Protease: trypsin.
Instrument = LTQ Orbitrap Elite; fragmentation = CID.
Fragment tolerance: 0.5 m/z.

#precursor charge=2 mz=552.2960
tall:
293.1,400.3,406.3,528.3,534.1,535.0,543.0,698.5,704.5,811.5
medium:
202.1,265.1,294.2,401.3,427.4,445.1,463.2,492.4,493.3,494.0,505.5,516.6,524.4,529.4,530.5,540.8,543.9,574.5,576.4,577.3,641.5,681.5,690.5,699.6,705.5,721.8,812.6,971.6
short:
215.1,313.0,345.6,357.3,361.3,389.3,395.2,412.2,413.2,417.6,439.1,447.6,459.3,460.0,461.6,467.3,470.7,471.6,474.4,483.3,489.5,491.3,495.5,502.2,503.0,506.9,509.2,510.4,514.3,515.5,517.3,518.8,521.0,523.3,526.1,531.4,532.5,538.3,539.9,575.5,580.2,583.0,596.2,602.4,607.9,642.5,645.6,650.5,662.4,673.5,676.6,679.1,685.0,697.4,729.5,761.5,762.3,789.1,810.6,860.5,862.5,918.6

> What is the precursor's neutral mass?
A neutral mass of 1102.577 Da follows from (m/z − 1.00728) × 2.

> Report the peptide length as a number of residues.
Number of residues: 9.

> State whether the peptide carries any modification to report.
No.

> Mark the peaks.
811.5 = y7 | 698.5 = y6 | 528.3 = y4 | 400.3 = y3 | 406.3 = b3 or y7++ | 293.1 = b2 | 543.0 = precursor-H2O++ | 704.5 = b6 | 812.6 = y7 iso1 | 699.6 = y6 iso1 | 529.4 = y4 iso1 | 576.4 = b5 | 265.1 = a2 | 463.2 = b4 | 641.5 = y5 | 705.5 = b6 iso1 | 401.3 = y3 iso1 | 577.3 = b5 iso1 | 642.5 = y5 iso1

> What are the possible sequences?
#1 YEIGIQPQR [secure, 99%]